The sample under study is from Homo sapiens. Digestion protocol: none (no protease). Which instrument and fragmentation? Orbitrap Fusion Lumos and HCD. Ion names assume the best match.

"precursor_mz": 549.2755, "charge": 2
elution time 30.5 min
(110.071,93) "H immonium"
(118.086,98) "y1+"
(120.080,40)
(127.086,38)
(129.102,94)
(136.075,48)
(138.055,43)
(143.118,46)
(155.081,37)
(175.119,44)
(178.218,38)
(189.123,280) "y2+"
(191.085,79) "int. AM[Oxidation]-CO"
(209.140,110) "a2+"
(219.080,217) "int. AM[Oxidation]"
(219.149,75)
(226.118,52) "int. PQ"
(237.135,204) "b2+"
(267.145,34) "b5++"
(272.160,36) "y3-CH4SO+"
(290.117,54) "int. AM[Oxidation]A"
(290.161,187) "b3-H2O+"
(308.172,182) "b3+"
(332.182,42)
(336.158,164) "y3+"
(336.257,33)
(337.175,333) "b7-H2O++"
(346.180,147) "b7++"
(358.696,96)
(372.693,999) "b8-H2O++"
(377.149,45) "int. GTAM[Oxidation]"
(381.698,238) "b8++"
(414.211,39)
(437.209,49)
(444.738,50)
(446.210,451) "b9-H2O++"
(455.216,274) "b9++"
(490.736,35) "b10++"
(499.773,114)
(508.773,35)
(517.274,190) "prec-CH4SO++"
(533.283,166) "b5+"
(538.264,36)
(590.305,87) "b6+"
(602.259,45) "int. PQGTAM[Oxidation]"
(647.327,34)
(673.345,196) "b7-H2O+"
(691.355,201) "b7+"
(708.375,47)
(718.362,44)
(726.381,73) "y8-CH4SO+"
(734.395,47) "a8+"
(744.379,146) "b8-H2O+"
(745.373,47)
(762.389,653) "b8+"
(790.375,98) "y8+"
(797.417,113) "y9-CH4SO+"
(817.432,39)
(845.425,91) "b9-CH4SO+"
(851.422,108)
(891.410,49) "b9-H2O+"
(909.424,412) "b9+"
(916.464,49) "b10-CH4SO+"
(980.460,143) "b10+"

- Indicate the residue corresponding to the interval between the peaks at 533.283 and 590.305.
  They sit 57.022 apart, and that matches glycine (G) (residue mass 57.021).

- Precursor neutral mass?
  By the relation M = (m/z − 1.00728) × 2, M is 1096.536 Da.

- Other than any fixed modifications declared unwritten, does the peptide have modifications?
  Yes, modified as follows: oxidation on M9.

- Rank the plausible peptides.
  HVAPQGTAM[Oxidation]AV (prob. 99%)

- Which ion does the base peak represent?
  mz=372.693; ion=b8-H2O++; description=the first 8 residues (HVAPQGTA), charge 2+ after loss of water

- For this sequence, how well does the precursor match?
  The deviation from the calculated m/z of 549.2740 is +2.7 ppm.

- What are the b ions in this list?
  b2, b3, b5, b6, b7, b8, b9 and b10.

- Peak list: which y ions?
  y1, y2, y3 and y8.